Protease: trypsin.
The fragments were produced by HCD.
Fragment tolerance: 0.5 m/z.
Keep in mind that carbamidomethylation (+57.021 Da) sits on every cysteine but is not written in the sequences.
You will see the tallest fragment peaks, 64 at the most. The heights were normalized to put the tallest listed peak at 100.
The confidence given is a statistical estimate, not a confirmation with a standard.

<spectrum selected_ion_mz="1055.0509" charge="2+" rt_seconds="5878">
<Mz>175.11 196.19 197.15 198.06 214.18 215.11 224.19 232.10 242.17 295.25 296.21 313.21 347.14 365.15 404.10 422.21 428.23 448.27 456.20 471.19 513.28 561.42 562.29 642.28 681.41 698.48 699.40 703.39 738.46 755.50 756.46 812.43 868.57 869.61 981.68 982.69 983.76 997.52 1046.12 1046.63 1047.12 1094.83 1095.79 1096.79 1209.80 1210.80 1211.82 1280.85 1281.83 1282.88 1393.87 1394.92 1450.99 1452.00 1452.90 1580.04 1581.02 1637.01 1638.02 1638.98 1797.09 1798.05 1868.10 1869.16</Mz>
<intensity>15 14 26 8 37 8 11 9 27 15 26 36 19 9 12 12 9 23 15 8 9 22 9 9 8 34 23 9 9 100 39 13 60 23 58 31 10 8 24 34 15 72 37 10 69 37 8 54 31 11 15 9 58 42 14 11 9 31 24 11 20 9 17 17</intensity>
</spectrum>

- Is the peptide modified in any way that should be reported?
  Nope.

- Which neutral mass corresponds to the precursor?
  (m/z − 1.00728) × 2 = 2108.087 Da.

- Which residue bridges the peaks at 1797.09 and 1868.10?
  Observed 71.01, residue mass 71.04, matched to alanine (A).

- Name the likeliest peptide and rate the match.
  QLACGEGLADLIIGHLCIR
Match confidence: high, 99%

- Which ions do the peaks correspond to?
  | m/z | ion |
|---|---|
| 175.11 | y1 |
| 448.27 | y3 |
| 561.42 | y4 |
| 698.48 | y5 |
| 755.50 | y6 |
| 868.57 | y7 |
| 981.68 | y8 |
| 1094.83 | y9 |
| 1209.80 | y10 |
| 1280.85 | y11 |
| 1393.87 | y12 |
| 1450.99 | y13 |
| 1580.04 | y14 |
| 1637.01 | y15 |
| 1797.09 | y16 |
| 1868.10 | y17 |
| 242.17 | b2 |
| 313.21 | b3 |
| 681.41 | y5-NH3 |
| 738.46 | y6-NH3 |
| 224.19 | b2-H2O |
| 295.25 | b3-H2O |
| 296.21 | b3-NH3 |
| 456.20 | b4-NH3 |
| 513.28 | b5-NH3 |
| 642.28 | b6-NH3 |
| 812.43 | b8-NH3 |
| 997.52 | b10-H2O |
| 214.18 | a2 |
| 1046.12 | precursor-H2O++ |
| 562.29 | y4 isotope |
| 756.46 | y6 isotope |
| 869.61 | y7 isotope |
| 982.69 | y8 isotope |
| 1095.79 | y9 isotope |
| 1210.80 | y10 isotope |
| 1281.83 | y11 isotope |
| 1394.92 | y12 isotope |
| 1452.00 | y13 isotope |
| 1581.02 | y14 isotope |
| 1638.02 | y15 isotope |
| 1798.05 | y16 isotope |
| 1869.16 | y17 isotope |

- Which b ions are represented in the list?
  b2 and b3.

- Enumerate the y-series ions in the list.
  y1, y3, y4, y5, y6, y7, y8, y9, y10, y11, y12, y13, y14, y15, y16 and y17.

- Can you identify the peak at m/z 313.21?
  m/z 313.21 is labelled b3, which refers to the first 3 residues (QLA), charge 1+.